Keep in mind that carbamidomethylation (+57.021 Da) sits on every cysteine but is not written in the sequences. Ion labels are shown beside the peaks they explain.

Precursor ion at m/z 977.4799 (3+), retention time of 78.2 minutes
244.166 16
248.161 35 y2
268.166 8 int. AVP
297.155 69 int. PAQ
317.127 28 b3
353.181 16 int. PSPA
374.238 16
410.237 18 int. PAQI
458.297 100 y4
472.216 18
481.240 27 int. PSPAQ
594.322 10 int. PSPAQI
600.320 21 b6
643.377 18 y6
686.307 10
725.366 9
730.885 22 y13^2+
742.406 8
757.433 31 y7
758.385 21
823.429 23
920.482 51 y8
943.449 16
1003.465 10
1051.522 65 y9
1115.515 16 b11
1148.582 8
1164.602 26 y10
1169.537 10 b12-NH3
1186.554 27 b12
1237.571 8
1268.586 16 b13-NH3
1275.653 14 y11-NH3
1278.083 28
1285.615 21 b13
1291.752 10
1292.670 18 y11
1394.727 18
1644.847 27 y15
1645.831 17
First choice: MGQLGLGNQTDAVPSPAQIMYNGQPITK as its M+1 isotope
Assignment confidence: 70%
Next best: MGQLGLGNQTDAVPSPAQ[+0.9840]IMYNGQPITK - 20%; none of these - 10%
From protein: Protein RCC2 (RCC2, Q9P258)
Location: 231-258
Precursor neutral mass: 2929.418 Da (M+1 peak)

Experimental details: This sample is of Homo sapiens origin. Experimental condition: clinical group: rheumatoid arthritis; material: CD4+ T cells; treatment: tocilizumab; time: 4 months; method: LC-MS/MS Q Exactive. Protease: trypsin. Dissociation method: HCD.